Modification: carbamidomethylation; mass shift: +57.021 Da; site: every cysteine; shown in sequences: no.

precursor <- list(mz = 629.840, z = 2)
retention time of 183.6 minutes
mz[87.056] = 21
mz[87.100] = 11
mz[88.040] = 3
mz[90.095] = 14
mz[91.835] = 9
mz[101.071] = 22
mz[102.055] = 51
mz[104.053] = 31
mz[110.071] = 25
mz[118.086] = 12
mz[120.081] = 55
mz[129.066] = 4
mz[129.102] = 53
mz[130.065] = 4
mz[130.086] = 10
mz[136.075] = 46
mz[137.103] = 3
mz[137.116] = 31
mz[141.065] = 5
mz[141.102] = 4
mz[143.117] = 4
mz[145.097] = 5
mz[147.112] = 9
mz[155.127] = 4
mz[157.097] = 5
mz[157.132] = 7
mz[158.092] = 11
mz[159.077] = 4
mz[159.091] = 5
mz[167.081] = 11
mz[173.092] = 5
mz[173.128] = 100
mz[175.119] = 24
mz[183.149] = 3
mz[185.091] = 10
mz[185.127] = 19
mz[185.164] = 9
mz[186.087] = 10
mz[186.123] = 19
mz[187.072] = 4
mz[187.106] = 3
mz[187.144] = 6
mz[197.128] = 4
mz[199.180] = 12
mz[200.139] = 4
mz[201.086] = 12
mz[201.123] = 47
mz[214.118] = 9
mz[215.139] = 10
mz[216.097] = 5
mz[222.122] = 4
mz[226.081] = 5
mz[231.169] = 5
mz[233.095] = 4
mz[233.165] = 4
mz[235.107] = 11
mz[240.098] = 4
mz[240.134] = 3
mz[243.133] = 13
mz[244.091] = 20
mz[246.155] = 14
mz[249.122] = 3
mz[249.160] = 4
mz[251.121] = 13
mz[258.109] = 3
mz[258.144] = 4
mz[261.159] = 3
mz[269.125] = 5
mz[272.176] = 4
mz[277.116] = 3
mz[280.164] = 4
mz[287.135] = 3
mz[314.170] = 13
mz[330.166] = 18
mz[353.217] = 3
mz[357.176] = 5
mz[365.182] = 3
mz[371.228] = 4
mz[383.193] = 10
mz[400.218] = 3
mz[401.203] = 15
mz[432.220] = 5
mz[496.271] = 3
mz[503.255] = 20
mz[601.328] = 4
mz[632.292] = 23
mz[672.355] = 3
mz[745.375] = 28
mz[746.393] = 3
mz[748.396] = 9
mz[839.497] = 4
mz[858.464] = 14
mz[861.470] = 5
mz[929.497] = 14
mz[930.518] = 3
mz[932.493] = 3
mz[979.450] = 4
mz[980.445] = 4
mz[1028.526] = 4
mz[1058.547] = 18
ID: SIEALLEAGQ[Deamidated]AR (prob. 0.90)
Formula: C53H91N15O20
Calculated monoisotopic mass: 1257.6565 Da
Share of listed intensity explained: 37%
Protein match: Ribosome-binding protein 1 (RRBP1, Q9P2E9)
Ions assigned: y1 at 175.12 | y2 at 246.16 | y4 at 432.22 | y5 at 503.26 | y6 at 632.29 | y7 at 745.38 | y8 at 858.46 | y9 at 929.50 | y10 at 1058.55 | b2 at 201.12 | b3 at 330.17 | b4 at 401.20 | y1-NH3 at 158.09 | b4-H2O at 383.19 | b5-H2O at 496.27 | a2 at 173.13 | internal EAG-H2O at 240.10 | internal EAG at 258.11 | internal IEA at 314.17 | E immonium at 102.06

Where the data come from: Species sampled: Homo sapiens. Experimental condition: material: ectopic endometriotic stromal cells; method: SILAC spike-in standard, Q Exactive LC-MS/MS. The proteins were cleaved with trypsin. Method used for fragmentation: HCD.